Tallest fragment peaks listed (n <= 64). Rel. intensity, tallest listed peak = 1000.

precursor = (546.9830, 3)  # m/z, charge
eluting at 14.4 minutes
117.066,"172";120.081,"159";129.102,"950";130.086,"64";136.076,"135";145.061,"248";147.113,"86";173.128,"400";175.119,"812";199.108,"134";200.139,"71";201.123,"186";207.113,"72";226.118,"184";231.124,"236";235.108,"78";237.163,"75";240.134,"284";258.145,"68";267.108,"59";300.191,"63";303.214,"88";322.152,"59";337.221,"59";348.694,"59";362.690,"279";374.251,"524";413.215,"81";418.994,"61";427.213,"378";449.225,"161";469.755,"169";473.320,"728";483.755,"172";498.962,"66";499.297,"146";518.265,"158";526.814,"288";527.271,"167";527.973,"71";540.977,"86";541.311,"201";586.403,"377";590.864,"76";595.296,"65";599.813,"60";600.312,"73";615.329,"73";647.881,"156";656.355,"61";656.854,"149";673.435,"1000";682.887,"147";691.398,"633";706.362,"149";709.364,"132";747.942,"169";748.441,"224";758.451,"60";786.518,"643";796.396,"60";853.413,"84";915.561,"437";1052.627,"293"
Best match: GSLSNKHELSLVAKR 99%
Mods: none; Molecular formula: C70H123N23O22; Theoretical neutral mass: 1637.9213 Da; Intensity explained: 72%; Backbone bonds with an ion: 14 of 14; Neutral mass: 1637.927 Da; Stretches of unproven order: none
Peak annotations: 673.435 y6 | 175.119 y1 | 473.320 y4 | 786.518 y7 | 691.398 y12^2+ | 374.251 y3 | 915.561 y8 | 173.128 int(SL-CO) | 427.213 b8^2+ | 586.403 y5 | 1052.627 y9 | 526.814 y9^2+ | 240.134 b3-H2O | 362.690 b7^2+ | 145.061 b2 | 748.441 y13^2+ M+1 | 201.123 int(SL) | 483.755 b9^2+ | 117.066 a2 | 747.942 y13^2+ | 527.271 b10^2+ | 518.265 b10-H2O^2+ | 647.881 y11^2+ | 706.362 b7-H2O | 682.887 y12-NH3^2+ | 303.214 y2 | 540.977 parent-H2O^3+ | 853.413 b8 | 590.864 y10^2+ | 237.163 y4^2+ | 200.139 int(AK) | 527.973 y14^3+ | 258.145 b3 | 498.962 y13^3+ | 300.191 int(SLV) | 337.221 y6^2+ | 267.108 int(HE)

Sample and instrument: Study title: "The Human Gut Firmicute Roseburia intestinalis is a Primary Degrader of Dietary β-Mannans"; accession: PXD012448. Sample species: Roseburia intestinalis L1-82. Sample conditions: strain: L1-82; genome: PRJNA30005; medium: YCFA with 0.5% glucose; time: mid-exponential phase. Peptides were generated by digestion with trypsin. Instrument used: Q Exactive. Fragmentation used: HCD.